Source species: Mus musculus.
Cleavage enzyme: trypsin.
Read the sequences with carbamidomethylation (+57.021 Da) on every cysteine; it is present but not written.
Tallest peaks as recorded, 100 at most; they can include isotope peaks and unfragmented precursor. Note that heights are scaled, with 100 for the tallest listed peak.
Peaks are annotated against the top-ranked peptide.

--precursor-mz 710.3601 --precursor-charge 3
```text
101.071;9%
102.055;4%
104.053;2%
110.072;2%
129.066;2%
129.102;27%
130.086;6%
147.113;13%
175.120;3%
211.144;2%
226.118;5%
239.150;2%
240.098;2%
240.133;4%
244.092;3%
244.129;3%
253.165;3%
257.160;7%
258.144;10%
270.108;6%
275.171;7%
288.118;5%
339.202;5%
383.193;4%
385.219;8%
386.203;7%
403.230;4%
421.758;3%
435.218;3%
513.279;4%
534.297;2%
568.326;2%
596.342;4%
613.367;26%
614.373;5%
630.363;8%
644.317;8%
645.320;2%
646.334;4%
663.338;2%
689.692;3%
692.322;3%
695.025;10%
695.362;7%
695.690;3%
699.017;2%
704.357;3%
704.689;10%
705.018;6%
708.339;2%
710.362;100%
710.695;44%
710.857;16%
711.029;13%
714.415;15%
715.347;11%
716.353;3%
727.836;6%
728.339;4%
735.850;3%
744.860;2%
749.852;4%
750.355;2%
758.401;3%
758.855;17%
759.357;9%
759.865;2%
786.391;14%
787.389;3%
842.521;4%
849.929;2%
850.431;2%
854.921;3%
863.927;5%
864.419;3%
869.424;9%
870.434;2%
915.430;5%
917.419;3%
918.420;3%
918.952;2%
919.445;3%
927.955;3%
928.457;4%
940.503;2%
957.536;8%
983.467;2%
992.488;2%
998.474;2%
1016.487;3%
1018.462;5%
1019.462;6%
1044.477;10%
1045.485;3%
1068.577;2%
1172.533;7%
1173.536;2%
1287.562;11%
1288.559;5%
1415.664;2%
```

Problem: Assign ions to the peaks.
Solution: 147.113 = y1+; 275.171 = y2+; 403.230 = y3+; 613.367 = y5+; 714.415 = y6+; 421.758 = y7++; 957.536 = y8+; 385.219 = b3+; 513.279 = b4+; 644.317 = b5+; 715.347 = b6+; 786.391 = b7+; 915.430 = b8+; 1044.477 = b9+; 1172.533 = b10+; 1287.562 = b11+; 1415.664 = b12+; 708.339 = b12++; 758.855 = b13++; 863.927 = b15++; 927.955 = b16++; 129.102 = y1-H2O+; 130.086 = y1-NH3+; 257.160 = y2-H2O+; 258.144 = y2-NH3+; 386.203 = y3-NH3+; 596.342 = y5-NH3+; 940.503 = y8-NH3+; 1068.577 = y9-NH3+; 534.297 = y9-H2O++; 663.338 = y11-H2O++; 253.165 = b2-NH3+; 749.852 = b13-H2O++; 854.921 = b15-H2O++; 918.952 = b16-H2O++; 919.445 = b16-NH3++; 983.467 = b17-NH3++; 758.401 = a7+; 1016.487 = a9+; 704.357 = precursor-H2O+++; 704.689 = precursor-NH3+++; 710.362 = precursor+++; 211.144 = internal PL; 244.092 = internal DQ; 244.129 = internal DK; 339.202 = internal PLQ; 101.071 = Imm-Q; 102.055 = Imm-E; 104.053 = Imm-M; 614.373 = y5+ iso1; 645.320 = b5+ iso1; 705.018 = precursor-NH3+++ iso1; 710.695 = precursor+++ iso1; 711.029 = precursor+++ iso2; 716.353 = b6+ iso1; 750.355 = b13-H2O++ iso1; 759.357 = b13++ iso1; 759.865 = b13++ iso2; 787.389 = b7+ iso1; 928.457 = b16++ iso1; 1045.485 = b9+ iso1; 1173.536 = b10+ iso1; 1288.559 = b11+ iso1

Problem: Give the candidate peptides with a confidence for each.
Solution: IRDQMAAT(fo)EQDKTPLQQK
Conf.: 90%